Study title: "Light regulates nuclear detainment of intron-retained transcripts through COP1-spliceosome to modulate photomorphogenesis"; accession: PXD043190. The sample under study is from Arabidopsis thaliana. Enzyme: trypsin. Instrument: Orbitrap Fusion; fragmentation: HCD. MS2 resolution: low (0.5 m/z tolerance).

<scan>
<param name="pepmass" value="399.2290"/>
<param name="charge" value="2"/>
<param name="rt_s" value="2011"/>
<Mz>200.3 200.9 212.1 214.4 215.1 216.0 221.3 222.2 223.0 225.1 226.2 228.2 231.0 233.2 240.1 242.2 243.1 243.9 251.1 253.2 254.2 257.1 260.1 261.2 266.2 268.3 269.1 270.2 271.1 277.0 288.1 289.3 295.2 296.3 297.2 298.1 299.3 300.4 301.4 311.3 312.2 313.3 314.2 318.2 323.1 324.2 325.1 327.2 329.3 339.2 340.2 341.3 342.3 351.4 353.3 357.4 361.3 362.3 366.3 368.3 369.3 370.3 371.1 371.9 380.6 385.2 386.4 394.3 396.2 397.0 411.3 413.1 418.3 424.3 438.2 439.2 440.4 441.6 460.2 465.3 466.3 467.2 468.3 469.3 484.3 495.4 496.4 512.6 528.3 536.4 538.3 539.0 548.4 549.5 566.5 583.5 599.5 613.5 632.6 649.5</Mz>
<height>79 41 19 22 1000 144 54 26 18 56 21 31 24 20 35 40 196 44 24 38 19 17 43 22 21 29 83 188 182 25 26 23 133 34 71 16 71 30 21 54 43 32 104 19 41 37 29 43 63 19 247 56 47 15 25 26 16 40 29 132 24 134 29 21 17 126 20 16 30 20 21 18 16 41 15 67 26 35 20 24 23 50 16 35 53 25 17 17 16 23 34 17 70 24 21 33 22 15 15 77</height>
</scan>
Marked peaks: y2 +PV at 215.1 | y3 +N at 329.3 | b3 +VVA at 270.2 | b6 +AGA at 469.3 | a3 at 242.2 | a5 at 370.3
Rank 1: VVAAGANPV - 95%
Modifications: none | Formula: C35H60N10O11 | Theoretical neutral mass: 796.4443 Da | Precursor mass error: -1.1 ppm | Bonds covered: 3 of 8 | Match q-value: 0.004 | Peptide ends: one end was not made by the enzyme | Residues whose order the peaks leave open: V1-A3, A4-A6, P8-V9